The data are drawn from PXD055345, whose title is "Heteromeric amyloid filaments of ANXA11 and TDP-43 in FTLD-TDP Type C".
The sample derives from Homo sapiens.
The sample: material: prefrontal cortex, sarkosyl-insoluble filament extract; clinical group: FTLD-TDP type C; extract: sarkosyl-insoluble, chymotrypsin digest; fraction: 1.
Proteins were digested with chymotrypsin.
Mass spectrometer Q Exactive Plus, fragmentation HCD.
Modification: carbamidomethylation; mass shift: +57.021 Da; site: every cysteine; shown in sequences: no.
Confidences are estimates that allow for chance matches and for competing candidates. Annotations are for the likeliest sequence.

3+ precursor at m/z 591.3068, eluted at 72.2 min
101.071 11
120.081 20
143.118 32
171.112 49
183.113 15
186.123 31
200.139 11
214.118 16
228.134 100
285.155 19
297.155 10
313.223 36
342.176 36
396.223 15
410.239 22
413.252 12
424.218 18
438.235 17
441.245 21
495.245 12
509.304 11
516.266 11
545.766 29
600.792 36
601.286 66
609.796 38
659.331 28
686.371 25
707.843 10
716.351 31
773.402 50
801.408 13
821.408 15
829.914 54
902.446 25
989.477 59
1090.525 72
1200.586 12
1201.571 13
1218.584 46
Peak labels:
y4: 516.266
y6 +GL: 686.371
y7 +S: 773.402
y8 +E: 902.446
y9 +S: 989.477
y9++: 495.245
y10 +T: 1090.525
y10++: 545.766
y11 +Q: 1218.584
y11++: 609.796
y12++ +V: 659.331
y13++ +N: 716.351
y15++ +GL: 801.408
y16++ +G: 829.914
b2 +IG: 171.112
b3 +G: 228.134
y11-H2O++: 600.792
y11-NH3++: 601.286
y13-NH3++: 707.843
y16-NH3++: 821.408
b5-NH3: 438.235
a2: 143.118
a3: 200.139
internal-NV-CO: 186.123
internal-NV: 214.118
internal-GLN: 285.155
internal-NVQ: 342.176
imm(Q): 101.071
imm(F): 120.081
Best candidate: IGGLNVQTSESGLRGHF
Posterior probability: 0.99
Formula: C76H122N24O25; Share of listed intensity explained: 84%; Backbone bonds with an ion: 12 of 16; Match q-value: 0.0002; Protein: Heterogeneous nuclear ribonucleoprotein A0 (HNRNPA0, Q13151); Location: 11-27; Neutral mass: 1770.899 Da